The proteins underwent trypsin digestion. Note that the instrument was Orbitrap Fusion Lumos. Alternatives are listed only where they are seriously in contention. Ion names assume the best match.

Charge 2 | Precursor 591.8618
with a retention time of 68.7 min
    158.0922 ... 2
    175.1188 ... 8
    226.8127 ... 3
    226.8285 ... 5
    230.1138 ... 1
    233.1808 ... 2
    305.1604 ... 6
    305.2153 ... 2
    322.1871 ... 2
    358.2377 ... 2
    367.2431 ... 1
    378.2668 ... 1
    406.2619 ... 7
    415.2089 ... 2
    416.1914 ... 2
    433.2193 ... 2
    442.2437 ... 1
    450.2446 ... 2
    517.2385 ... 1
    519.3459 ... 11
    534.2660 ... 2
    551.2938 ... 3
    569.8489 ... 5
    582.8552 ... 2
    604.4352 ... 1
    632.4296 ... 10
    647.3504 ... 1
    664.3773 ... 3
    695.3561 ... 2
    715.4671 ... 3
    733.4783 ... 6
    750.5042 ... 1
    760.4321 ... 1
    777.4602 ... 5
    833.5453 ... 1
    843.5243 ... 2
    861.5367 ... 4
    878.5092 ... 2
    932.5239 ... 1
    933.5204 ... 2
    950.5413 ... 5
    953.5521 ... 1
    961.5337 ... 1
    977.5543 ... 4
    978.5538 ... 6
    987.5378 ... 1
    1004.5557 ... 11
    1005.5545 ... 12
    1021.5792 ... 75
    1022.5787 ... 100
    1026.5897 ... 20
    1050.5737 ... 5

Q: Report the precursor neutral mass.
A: 1181.709 Da, i.e. (m/z − 1.00728) × 2.

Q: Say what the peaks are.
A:
y1-17: 158.09
y1: 175.12
y2-17: 305.16
whole tag: 305.22
y2: 322.19
a1: 378.27
b1: 406.26
y3-17: 433.22
y3: 450.24
b2: 519.35
y4-17: 534.27
y4: 551.29
parent-18^2: 582.86
a3: 604.44
b3: 632.43
y5-17: 647.35
y5: 664.38
b4-18: 715.47
b4: 733.48
y6-17: 760.43
y6: 777.46
a5: 833.55
b5-18: 843.52
b5: 861.54

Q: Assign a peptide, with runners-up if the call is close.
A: [TMTpro]-TLLTQFR (firm, 99%)

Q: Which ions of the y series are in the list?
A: y1, y2, y3, y4, y5 and y6.

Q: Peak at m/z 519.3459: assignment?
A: For m/z 519.3459, the assignment is b2: the first 2 residues (TL), charge 1+.